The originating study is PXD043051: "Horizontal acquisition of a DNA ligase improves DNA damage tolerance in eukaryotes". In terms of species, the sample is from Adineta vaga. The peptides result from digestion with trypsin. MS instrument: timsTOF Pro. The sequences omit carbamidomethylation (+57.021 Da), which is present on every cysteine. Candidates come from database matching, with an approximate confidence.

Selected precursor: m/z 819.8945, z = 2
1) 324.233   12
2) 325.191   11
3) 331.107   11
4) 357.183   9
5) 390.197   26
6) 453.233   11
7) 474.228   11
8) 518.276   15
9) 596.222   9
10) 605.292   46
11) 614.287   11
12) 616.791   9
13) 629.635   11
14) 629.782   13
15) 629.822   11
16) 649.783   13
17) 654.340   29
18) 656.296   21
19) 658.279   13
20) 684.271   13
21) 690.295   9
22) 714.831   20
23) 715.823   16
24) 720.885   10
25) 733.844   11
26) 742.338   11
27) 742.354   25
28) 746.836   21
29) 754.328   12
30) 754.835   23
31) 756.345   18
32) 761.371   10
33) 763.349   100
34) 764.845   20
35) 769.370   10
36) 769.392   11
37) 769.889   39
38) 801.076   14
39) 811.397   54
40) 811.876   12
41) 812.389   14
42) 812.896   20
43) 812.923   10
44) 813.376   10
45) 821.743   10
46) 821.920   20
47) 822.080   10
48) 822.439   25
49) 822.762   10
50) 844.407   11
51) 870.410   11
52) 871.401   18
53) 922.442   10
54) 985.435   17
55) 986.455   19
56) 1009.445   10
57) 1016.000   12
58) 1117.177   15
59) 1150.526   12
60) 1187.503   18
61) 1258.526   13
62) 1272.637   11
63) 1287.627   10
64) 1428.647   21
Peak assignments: b3 324.233, y3 390.197, y5 605.292, b13-NH3²⁺ 616.791, b7 654.340, y13²⁺ 658.279, y14²⁺ 714.831, y6 742.354, b15²⁺ 746.836, y15-H2O²⁺ 754.328, y15-NH3²⁺ 754.835, y15²⁺ 763.349, b8 769.370, y7 813.376, y8 870.410, y9 985.435, y11 1187.503, y12 1258.526, y14 1428.647
Rank 1: LPIGASDDGAHSQNEK
Conf.: almost certain, 99%
Intensity explained: 40%
Bond coverage: 12 of 15
Observed mass: 1637.774 Da
Specificity: one end was not made by the enzyme
Residues whose order the peaks leave open: S6-D7, S12-Q13, N14-E15